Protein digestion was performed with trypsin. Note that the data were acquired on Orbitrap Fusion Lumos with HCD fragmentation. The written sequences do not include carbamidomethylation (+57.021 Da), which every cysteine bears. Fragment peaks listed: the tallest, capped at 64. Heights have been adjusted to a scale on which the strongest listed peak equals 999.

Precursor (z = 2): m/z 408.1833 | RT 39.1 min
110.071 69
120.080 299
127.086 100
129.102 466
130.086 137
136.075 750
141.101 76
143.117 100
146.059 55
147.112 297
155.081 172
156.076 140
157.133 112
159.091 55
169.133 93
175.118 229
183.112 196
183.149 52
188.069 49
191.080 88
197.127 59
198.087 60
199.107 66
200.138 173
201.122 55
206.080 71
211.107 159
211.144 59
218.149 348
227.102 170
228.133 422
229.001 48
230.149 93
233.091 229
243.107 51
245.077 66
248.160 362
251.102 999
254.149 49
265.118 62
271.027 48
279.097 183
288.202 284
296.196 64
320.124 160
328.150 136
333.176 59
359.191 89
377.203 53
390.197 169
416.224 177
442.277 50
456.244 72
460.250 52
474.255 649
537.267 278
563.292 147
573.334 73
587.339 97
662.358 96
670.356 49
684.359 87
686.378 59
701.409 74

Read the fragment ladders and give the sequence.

For the precursor at m/z 408.1833 in charge state 2+, the neutral mass is 814.352 Da.

y fragments, read from the C-terminus, starting with one water and one proton (19.018):
y1 147.112: +128.094 = K
y2 218.149: +71.037 = A
y3 333.176: +115.027 = D
y4 390.197: +57.021 = G
y5 537.267: +147.070 = F
What is left from the last y ion to MH+: 278.09 = possibly D + Y, or F + M, or M + M(+15.99)

What the steps support is (278.09 Da)FGDAK; they leave the rest open.

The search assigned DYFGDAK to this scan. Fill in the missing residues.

DY accounts for the 278.09 gap (calc. 278.090).
Peptide mass: 814.350 Da (calculated).

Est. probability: 99%
Peak identities:
y1 147.11
y2 218.15
y3 333.18
y4 390.20
y5 537.27
b2 279.10
y1-H2O 129.10
y1-NH3 130.09
y2-H2O 200.14
y2-NH3 201.12
a2 251.10
int FGD 320.12
imm F 120.08
imm Y 136.08